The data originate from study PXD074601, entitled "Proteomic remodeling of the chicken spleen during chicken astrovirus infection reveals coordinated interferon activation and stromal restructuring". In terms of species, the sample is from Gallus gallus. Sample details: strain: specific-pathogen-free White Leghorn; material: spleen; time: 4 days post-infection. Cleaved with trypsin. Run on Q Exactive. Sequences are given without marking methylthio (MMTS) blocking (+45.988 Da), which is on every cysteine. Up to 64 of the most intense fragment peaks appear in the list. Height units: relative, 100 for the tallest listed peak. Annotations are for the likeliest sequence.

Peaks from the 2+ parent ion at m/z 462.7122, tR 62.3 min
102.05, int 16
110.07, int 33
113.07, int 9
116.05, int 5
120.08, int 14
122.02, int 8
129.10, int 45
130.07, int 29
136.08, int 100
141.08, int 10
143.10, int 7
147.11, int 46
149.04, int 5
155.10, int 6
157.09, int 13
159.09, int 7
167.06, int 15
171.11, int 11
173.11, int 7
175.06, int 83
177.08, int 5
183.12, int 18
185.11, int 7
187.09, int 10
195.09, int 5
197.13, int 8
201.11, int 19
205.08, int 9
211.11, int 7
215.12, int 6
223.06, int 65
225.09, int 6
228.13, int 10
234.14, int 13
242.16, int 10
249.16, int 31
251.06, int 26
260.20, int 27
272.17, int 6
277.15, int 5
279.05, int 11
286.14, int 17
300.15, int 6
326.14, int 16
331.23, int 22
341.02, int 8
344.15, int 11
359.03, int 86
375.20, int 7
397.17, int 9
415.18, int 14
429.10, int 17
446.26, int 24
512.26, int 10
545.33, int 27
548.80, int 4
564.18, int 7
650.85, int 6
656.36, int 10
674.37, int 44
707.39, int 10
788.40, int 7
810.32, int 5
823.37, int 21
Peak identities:
674.37: y_6
260.20: y_2
545.33: y_5
446.26: y_4
331.23: y_3
823.37: y_7
286.14: internal VDA
326.14: internal EVD-H2O
415.18: internal EVDA
344.15: internal EVD
656.36: y_6-H2O
Candidates, best first:
1. TCEVDALK - secure, 99%
Mods: only the fixed ones | Calculated monoisotopic mass: 923.4092 Da | Error: +0.7 ppm | Cleavages seen: 6 of 7 | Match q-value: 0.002 | Precursor neutral mass: 923.410 Da